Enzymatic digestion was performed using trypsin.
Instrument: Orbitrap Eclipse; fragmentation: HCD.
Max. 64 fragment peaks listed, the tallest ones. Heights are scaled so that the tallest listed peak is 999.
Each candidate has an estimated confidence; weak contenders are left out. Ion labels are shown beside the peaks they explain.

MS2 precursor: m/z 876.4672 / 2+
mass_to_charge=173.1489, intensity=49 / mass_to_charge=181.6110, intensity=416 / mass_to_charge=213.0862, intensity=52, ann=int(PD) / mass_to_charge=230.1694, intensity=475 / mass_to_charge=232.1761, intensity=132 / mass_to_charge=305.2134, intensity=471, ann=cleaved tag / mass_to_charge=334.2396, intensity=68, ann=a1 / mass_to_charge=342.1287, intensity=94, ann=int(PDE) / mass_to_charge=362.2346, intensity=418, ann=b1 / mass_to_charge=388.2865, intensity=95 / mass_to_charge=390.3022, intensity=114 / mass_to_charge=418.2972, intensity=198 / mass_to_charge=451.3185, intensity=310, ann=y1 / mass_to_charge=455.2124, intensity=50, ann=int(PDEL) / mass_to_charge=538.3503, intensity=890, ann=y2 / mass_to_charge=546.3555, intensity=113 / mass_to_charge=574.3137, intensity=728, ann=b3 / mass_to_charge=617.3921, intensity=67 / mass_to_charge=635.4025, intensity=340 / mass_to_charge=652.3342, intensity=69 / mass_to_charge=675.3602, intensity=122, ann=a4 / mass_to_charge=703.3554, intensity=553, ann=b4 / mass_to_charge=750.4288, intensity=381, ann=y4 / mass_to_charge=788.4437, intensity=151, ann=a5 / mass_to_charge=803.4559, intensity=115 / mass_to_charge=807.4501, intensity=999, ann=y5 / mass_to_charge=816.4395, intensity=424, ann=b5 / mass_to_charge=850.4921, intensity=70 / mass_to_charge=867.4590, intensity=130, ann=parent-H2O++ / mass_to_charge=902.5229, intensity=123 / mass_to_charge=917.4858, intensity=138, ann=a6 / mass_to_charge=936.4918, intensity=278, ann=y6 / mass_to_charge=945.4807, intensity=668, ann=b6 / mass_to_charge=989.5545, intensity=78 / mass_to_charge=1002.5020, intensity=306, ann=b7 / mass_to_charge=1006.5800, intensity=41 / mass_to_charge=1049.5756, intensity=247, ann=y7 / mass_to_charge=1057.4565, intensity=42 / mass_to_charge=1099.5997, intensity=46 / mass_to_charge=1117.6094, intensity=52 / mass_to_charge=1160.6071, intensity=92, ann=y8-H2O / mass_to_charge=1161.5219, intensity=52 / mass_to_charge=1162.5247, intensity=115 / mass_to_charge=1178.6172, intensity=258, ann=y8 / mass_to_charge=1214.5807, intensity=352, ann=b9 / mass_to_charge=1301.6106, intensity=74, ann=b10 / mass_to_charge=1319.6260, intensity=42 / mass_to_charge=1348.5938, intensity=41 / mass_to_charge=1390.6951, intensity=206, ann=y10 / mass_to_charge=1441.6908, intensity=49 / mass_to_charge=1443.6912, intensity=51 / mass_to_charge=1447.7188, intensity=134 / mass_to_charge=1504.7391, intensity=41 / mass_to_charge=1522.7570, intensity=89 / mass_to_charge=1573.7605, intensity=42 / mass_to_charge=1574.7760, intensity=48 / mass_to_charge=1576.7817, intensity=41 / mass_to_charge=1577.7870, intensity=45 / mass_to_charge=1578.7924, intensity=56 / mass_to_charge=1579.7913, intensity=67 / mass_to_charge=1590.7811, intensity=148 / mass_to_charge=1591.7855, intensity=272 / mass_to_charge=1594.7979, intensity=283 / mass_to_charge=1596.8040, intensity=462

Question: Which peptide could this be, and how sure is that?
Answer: [TMTpro]-GPDELEGPDSK[TMTpro]
Est. probability: 0.99

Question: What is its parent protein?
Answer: Protein PRRC2A (PRRC2A, P48634), residues 214 to 224.